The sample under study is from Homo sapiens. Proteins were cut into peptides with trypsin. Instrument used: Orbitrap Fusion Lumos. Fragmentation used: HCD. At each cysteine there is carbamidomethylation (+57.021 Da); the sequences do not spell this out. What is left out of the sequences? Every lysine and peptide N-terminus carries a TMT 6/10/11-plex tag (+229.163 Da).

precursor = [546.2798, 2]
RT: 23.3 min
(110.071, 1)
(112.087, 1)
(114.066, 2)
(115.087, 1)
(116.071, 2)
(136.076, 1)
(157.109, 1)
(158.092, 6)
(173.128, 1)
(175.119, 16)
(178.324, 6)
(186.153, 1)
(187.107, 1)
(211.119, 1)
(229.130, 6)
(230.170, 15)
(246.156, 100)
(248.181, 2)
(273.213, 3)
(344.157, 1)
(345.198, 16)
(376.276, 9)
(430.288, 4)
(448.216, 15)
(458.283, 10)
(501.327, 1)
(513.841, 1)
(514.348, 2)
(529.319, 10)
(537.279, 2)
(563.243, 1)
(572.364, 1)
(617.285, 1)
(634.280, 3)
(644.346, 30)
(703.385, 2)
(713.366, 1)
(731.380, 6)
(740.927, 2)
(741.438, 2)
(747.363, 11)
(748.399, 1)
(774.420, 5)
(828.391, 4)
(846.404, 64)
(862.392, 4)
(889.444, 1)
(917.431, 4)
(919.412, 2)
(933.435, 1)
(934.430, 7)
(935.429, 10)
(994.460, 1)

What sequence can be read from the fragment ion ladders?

At charge 2+, a precursor m/z of 546.2798 gives a neutral mass of 1090.545 Da.

y series, read from the C-terminus, beginning at water plus a proton (19.018):
y1 175.119: +156.101 = R
y2 246.156: +71.037 = A
y4 448.216: +202.060 = possibly A + M, or D + S
y5 563.243: +115.027 = D
y6 634.280: +71.037 = A
y7 747.363: +113.083 = L/I
Last y -> MH+ (whole peptide): 344.19 = D with the terminal +229.16

In the b series, reading runs from the N-terminus and begins at a proton (1.007):
b1 345.198: +344.191 = D with the terminal +229.16
b2 458.283: +113.085 = L/I
b3 529.319: +71.036 = A
b4 644.346: +115.027 = D
b5 731.380: +87.034 = S
b6 846.404: +115.024 = D
Taking water and the last b ion from MH+ leaves 227.14 = possibly A + R, or L/I + N, or Q + V

Record: peptide DLADSDAR, matched; mass 1090.546 Da, calculated. The masses do not tell L from I, so that choice is not read from the ladders.

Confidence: 0.99
Marked peaks: 175.119 is y1 +R | 246.156 is y2 +A | 448.216 is y4 +SD | 563.243 is y5 +D | 634.280 is y6 +A | 747.363 is y7 +L | 345.198 is b1 +D | 458.283 is b2 +L | 529.319 is b3 +A | 644.346 is b4 +D | 731.380 is b5 +S | 846.404 is b6 +D | 157.109 is y1-H2O | 158.092 is y1-NH3 | 229.130 is y2-NH3 | 344.157 is y3-NH3 | 713.366 is b5-H2O | 828.391 is b6-H2O | 430.288 is a2 | 501.327 is a3 | 703.385 is a5 | 537.279 is precursor-H2O^2 | 112.087 is immonium R-NH3 | 230.170 is whole tag